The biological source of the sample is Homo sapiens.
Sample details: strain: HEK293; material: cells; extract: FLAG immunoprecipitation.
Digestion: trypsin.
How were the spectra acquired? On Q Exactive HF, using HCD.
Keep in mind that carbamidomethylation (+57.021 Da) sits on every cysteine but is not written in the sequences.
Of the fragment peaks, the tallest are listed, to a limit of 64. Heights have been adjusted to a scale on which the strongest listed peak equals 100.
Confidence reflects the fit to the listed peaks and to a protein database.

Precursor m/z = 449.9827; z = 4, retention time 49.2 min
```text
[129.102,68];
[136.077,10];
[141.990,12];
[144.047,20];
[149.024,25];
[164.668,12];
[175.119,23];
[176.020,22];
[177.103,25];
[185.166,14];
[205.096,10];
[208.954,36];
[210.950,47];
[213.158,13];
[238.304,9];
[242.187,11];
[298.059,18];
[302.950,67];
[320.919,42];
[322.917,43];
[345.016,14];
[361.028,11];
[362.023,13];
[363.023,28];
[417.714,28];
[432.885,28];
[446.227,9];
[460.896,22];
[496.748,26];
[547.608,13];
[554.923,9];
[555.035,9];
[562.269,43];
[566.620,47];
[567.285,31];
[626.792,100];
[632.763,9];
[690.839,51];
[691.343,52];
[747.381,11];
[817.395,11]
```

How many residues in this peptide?
16 residues in total.

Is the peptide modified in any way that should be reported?
No, nothing to report.

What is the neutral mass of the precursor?
The value is 1795.902 Da, the product of (m/z − 1.00728) and 4.

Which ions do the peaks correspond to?
y1 = 175.119 | y7 2+ = 417.714 | y9 2+ = 496.748 | y10 2+ = 562.269 | y11 2+ = 626.792 | y12 2+ = 690.839 | y12 3+ = 460.896 | y14 3+ = 547.608 | y15 3+ = 566.620 | b14 2+ = 747.381 | y7-NH3 = 817.395 | a2 = 129.102 | internal GF-CO = 177.103 | internal GF = 205.096 | internal LK = 242.187 | Y immonium = 136.077 | y12 2+ 13C = 691.343

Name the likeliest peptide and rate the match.
VGFLKEMGTPGYRGER 99%

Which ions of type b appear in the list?
b14.

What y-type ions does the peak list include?
y1, y7, y9, y10, y11, y12, y14 and y15.

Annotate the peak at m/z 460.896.
The peak at m/z 460.896 is the ion y12 3+, which here means the last 12 residues (KEMGTPGYRGER), charge 3+.

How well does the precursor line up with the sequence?
Referenced to the computed m/z of 449.9833, the error is -1.2 ppm.